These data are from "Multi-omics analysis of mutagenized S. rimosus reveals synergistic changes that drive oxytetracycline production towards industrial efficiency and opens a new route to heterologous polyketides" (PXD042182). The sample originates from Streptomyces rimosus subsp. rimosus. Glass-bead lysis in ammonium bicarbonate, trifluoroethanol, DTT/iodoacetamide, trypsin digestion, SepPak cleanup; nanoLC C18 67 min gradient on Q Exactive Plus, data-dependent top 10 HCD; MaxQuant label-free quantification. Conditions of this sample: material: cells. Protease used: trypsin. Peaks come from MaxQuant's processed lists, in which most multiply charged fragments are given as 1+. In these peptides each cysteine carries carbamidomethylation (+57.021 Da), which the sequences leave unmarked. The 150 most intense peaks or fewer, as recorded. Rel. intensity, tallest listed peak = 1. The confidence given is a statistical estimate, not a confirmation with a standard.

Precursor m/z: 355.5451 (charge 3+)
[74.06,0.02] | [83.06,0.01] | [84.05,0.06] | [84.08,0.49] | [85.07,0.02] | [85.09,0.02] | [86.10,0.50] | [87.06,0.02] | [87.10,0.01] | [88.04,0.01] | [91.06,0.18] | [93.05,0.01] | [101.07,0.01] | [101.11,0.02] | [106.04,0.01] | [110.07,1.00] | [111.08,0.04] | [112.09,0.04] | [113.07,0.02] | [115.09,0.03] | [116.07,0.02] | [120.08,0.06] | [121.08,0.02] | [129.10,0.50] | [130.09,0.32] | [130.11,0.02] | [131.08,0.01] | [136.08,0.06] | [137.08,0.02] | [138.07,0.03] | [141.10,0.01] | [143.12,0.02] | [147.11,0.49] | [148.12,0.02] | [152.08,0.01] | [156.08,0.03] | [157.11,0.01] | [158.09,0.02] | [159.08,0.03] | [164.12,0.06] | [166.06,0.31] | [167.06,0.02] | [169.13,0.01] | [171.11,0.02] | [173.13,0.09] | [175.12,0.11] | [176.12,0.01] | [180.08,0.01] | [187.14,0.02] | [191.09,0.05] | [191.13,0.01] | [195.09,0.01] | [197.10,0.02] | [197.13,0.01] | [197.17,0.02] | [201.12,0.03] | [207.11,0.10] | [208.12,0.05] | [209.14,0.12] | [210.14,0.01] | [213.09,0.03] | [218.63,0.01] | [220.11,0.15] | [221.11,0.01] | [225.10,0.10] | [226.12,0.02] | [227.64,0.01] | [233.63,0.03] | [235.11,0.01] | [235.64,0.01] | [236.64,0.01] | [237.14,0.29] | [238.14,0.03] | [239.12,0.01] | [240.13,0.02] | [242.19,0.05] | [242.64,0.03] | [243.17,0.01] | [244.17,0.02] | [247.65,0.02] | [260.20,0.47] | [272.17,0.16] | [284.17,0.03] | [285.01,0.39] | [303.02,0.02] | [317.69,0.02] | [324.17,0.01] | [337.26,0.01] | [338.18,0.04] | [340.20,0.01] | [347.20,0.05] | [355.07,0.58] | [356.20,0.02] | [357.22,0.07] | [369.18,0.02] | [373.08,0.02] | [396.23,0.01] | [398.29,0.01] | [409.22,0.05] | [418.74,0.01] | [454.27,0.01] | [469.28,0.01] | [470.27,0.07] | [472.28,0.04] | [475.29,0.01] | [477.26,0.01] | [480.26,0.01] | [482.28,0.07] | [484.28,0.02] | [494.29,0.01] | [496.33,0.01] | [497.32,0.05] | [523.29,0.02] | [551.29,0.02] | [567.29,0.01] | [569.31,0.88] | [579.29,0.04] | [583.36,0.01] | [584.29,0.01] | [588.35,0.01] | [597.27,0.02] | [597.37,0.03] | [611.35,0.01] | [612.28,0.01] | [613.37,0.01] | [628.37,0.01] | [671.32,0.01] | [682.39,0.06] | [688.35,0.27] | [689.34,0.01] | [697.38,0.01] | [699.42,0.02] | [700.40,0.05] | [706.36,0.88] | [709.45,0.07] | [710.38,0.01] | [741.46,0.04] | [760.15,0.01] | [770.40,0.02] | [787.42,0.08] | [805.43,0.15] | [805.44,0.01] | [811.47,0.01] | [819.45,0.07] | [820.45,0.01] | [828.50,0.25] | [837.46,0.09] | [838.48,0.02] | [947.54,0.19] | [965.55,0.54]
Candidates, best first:
* VHSLRPDIK	very high
Theoretical neutral mass: 1063.6138 Da
Cleavages seen: 6 of 8
Taxon: Streptomyces rimosus
Observed mass: 1063.613 Da
Assignments:
74.06  y1^2
84.08  imm. K-NH3
85.09  imm. K-NH3 M+1
86.10  imm. L/I
87.10  imm. L/I M+1
88.04  imm. D
101.11  imm. K
110.07  imm. H
111.08  imm. H M+1
112.09  imm. R-NH3
129.10  y1-H2O
130.09  y1-NH3
130.11  y1-H2O M+1
147.11  y1
148.12  y1 M+1
173.13  internal-SL-CO
197.10  internal-HS-CO
201.12  internal-SL
209.14  a2
210.14  a2 M+1
213.09  internal-PD
225.10  internal-HS
227.64  y4-H2O^2
236.64  y4^2
237.14  b2
238.14  b2 M+1
242.19  y2-H2O
243.17  y2-NH3
260.20  y2
324.17  b3
338.18  internal-HSL
357.22  internal-SLR
454.27  y4-H2O
472.28  y4
482.28  internal-LRPD
494.29  internal-HSLR
611.35  y5-NH3
741.46  y6
787.42  b7-H2O
805.43  b7
811.47  y7-NH3
828.50  y7
947.54  y8-H2O
965.55  y8